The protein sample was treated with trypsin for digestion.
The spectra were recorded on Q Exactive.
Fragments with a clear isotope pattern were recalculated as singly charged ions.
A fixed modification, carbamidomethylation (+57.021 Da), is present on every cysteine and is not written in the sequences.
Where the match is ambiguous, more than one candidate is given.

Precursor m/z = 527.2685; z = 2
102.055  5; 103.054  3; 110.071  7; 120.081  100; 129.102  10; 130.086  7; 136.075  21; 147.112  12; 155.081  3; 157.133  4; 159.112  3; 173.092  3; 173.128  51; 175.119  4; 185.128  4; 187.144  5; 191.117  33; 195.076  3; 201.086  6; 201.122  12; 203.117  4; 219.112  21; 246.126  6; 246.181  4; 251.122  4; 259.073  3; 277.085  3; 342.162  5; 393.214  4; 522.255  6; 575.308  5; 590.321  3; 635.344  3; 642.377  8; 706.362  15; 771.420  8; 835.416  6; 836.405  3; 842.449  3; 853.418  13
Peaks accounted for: y1 = 147.112, y2 = 246.181, y3 = 393.214, y4 = 522.255, y5 = 635.344, y7 = 835.416, b2 = 219.112, y1-H2O = 129.102, y1-NH3 = 130.086, y6-CH4SO = 642.377, y7-CH4SO = 771.420, a2 = 191.117, internal-AL-CO = 157.133, internal-AE-CO = 173.092, internal-AL = 185.128, internal-AE = 201.086, internal-EM(ox)-H2O = 259.073, internal-EM(ox) = 277.085, E immonium = 102.055, F immonium = 120.081
Possible identities:
  FAEALEM(ox)VK: very high
Modifications: oxidation on M7
Theoretical neutral mass: 1052.5212 Da
Precursor error: +1.2 ppm
Backbone bonds with an ion: 6 of 8